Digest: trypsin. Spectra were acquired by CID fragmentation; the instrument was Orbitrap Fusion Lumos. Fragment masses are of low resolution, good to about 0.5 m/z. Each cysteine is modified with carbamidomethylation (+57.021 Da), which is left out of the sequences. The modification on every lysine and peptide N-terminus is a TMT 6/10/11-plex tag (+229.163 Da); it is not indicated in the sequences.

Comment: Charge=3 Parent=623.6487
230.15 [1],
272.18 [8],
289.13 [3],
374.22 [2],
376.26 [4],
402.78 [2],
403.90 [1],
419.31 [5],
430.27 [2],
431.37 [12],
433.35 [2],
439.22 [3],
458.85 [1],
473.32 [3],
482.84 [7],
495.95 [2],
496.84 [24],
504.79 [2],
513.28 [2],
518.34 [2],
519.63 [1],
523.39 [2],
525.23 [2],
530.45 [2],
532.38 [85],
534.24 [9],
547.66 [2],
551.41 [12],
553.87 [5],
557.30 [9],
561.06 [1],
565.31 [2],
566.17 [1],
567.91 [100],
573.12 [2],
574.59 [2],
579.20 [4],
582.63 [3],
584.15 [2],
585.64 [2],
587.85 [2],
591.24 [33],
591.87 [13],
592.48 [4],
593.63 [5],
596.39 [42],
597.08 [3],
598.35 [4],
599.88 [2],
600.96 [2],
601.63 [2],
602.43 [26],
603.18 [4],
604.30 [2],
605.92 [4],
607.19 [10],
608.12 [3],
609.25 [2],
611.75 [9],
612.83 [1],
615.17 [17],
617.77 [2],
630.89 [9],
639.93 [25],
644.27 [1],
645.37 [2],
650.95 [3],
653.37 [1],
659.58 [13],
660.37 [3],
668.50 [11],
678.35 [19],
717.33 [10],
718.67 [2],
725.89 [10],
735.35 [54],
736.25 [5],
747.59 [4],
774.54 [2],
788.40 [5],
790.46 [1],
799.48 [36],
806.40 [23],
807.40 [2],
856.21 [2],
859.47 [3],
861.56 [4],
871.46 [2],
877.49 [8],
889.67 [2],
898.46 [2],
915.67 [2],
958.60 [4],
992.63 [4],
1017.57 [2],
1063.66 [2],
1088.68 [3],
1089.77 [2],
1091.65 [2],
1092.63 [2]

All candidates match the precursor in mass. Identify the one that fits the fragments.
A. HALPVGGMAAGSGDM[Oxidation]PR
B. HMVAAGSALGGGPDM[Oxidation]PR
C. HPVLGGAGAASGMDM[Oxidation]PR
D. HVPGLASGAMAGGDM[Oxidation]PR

HALPVGGMAAGSGDM[Oxidation]PR, option A.

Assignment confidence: very strong
Marked peaks: 272.18 y2, 419.31 y3, 534.24 y4, 591.24 y5, 678.35 y6, 735.35 y7, 806.40 y8, 877.49 y9, 439.22 y9 2+, 611.75 y13 2+, 551.41 b3, 747.59 b5, 402.78 b6 2+, 861.56 b7, 431.37 b7 2+, 992.63 b8, 496.84 b8 2+, 532.38 b9 2+, 567.91 b10 2+, 596.39 b11 2+, 639.93 b12 2+, 668.50 b13 2+, 725.89 b14 2+, 799.48 b15 2+, 717.33 y7-H2O, 788.40 y8-H2O, 602.43 y13-H2O 2+, 630.89 b12-H2O 2+, 659.58 b13-H2O 2+ or y14 2+, 736.25 y7 iso1, 807.40 y8 iso1